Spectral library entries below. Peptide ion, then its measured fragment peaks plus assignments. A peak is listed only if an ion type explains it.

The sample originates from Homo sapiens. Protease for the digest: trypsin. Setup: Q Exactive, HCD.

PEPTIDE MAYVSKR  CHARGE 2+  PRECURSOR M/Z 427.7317
104.05 39.3 <imm M>
112.09 3.1 <imm R-NH3>
136.08 41.9 <imm Y>
158.09 4.0 <y1-NH3>
175.09 52.7 <a2>
175.12 37.3 <y1>
203.08 27.9 <b2>
207.11 7.1 <AY-CO internal>
216.13 4.5 <SK internal>
235.11 4.9 <AY internal>
303.21 2.9 <y2>
326.69 21.7 <y5++>
362.21 12.3 <y6++>
366.15 8.8 <b3>
373.22 5.3 <y3-NH3>
390.25 40.3 <y3>
472.29 3.4 <y4-NH3>
489.31 52.9 <y4>
635.35 4.6 <y5-NH3>
652.38 100.0 <y5>
706.39 3.7 <y6-NH3>
723.41 75.5 <y6>
Posterior probability: 0.99

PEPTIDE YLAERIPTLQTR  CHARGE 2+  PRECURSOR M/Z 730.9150
101.07 7.9 <imm Q>
102.06 9.7 <imm E>
136.08 46.4 <imm Y>
158.09 16.8 <y1-NH3>
175.12 75.1 <y1>
185.13 8.7 <LA internal>
249.16 61.5 <a2>
259.14 8.1 <b2-H2O>
276.17 7.6 <y2>
277.15 38.0 <b2>
348.19 7.2 <b3>
492.80 67.1 <y8++>
616.31 32.0 <b5-NH3>
633.33 25.1 <b5>
715.41 100.0 <y6>
721.91 40.0 <p-H2O++>
746.42 9.4 <b6>
828.49 60.5 <y7>
967.57 19.1 <y8-NH3>
1029.60 16.3 <a9>
1057.60 20.0 <b9>
1096.61 19.4 <y9-NH3>
1167.65 63.9 <b10-H2O>
1185.66 25.8 <b10>
1258.72 18.6 <a11>
1286.70 18.0 <b11>
Posterior probability: 0.99

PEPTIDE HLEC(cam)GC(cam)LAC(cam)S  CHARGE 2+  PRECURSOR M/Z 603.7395
106.05 8.9 <y1>
110.07 19.3 <imm H>
133.04 81.7 <imm C(cam)>
223.16 8.2 <a2>
248.07 23.5 <y2-H2O>
251.15 18.3 <b2>
266.08 94.3 <y2>
337.12 5.8 <y3>
362.18 9.9 <b3-H2O>
379.14 15.5 <b6++>
380.19 8.1 <b3>
540.22 8.8 <b4>
597.24 13.8 <b5>
729.28 7.9 <a6>
757.27 100.0 <b6>
842.36 26.3 <a7>
870.36 75.8 <b7>
913.40 28.6 <a8>
941.40 83.9 <b8>
Posterior probability: 0.99

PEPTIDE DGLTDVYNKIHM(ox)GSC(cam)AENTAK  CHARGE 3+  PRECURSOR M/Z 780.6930
102.06 14.3 <imm E>
110.07 45.2 <imm H>
129.10 89.3 <y1-H2O>
130.09 23.7 <y1-NH3>
136.08 23.3 <imm Y>
147.11 35.5 <y1>
173.06 33.2 <b2>
215.14 17.8 <LT internal>
217.08 18.2 <TD internal>
218.15 24.9 <y2>
243.14 15.1 <NK internal>
258.14 40.8 <a3>
286.14 80.6 <b3>
319.20 15.5 <y3>
369.18 31.6 <b4-H2O>
387.19 42.6 <b4>
433.24 20.0 <y4>
484.20 17.8 <b5-H2O>
502.21 26.0 <b5>
611.25 28.8 <y11++>
633.32 14.9 <y6>
685.65 32.3 <y18+++>
731.84 19.2 <y13++>
756.86 15.2 <y14-CH4SO++>
759.36 24.6 <p-CH4SO+++>
788.86 34.9 <y14++>
793.35 14.8 <y7>
838.39 38.7 <y15-CH4SO++>
838.90 49.8 <y15-CH4SO++ isotope>
861.88 13.7 <y15-NH3++>
870.39 86.3 <y15++>
887.93 24.1 <y16-CH4SO++>
888.43 28.8 <y16-CH4SO++ isotope>
919.93 40.2 <y16++>
937.40 62.4 <y9>
945.44 52.0 <y17-CH4SO++>
977.44 51.3 <y17++>
995.97 52.4 <y18-CH4SO++>
1006.47 21.5 <b9>
1019.47 20.0 <y18-NH3++>
1020.44 35.3 <y10-CH4SO>
1027.97 100.0 <y18++>
1084.44 39.2 <y10>
1119.56 27.3 <b10>
1157.50 43.4 <y11-CH4SO>
1221.49 39.3 <y11>
1270.58 16.7 <y12-CH4SO>
1334.59 14.0 <y12>
Posterior probability: 0.99